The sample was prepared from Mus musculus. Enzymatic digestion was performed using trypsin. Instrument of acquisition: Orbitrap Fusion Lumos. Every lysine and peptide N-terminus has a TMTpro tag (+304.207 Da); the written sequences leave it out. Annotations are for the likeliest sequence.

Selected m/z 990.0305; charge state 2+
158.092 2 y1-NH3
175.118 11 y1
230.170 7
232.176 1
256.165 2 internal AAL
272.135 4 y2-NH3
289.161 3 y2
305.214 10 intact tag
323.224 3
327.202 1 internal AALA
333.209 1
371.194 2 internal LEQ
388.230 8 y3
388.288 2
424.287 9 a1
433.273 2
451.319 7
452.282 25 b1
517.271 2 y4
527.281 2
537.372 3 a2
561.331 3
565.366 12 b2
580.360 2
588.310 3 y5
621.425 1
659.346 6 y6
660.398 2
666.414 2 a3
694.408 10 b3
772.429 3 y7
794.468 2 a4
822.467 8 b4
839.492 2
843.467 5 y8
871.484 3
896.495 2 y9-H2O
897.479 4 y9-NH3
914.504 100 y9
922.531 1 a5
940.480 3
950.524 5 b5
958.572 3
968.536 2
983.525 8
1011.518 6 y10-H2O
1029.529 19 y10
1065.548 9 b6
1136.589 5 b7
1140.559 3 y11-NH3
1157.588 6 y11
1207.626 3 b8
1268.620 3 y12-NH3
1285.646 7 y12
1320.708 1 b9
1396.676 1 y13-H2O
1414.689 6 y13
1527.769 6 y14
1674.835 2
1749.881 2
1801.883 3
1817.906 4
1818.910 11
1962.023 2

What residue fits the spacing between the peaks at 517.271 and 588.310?
Observed difference: 71.039. Matching residue: alanine (A). Residue mass: 71.037.

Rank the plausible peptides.
FLEQQN(+0.98)AALAAEVNR (99%)

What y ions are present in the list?
y1, y2, y3, y4, y5, y6, y7, y8, y9, y10, y11, y12, y13 and y14.